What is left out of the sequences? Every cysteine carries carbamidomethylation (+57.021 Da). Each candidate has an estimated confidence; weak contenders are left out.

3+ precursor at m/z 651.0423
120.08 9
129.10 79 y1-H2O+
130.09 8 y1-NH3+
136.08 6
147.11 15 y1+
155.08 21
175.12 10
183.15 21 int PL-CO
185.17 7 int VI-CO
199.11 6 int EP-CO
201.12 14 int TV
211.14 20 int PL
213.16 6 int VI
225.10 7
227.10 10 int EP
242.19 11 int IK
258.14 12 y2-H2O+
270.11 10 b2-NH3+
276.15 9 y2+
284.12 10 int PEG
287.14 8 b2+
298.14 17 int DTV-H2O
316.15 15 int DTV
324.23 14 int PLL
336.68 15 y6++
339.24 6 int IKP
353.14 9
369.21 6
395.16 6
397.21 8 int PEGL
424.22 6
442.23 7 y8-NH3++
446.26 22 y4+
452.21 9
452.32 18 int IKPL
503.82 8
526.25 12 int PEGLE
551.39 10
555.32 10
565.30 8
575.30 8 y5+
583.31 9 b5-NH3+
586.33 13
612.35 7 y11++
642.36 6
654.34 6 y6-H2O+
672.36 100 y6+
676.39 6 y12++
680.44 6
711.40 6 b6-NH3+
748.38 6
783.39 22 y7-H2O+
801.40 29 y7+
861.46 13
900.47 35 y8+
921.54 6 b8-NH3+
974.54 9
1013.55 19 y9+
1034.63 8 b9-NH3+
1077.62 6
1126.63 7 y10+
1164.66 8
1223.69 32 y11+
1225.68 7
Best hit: [+43.0058]-KDTVIKPLLVEPEGLEK
Match probability: 0.85
Close rivals: another sequence or form (prob. 0.15)
Formula: C88H151N21O28
Mass error: +0.7 ppm
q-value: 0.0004
Protein match: Alpha-2-macroglobulin (A2M, P01023)
Residues: 896-912
Precursor neutral mass: 1950.105 Da
Order not shown by the fragments: K1-D2, T3-I5, G14-L15

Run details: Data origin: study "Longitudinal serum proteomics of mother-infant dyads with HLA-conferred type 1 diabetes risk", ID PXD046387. Taxon: Homo sapiens. Experimental condition: material: serum; clinical group: HLA-conferred type 1 diabetes risk; time: time of delivery. Digestion was done with trypsin. MS instrument: Q Exactive HF | fragmentation: HCD.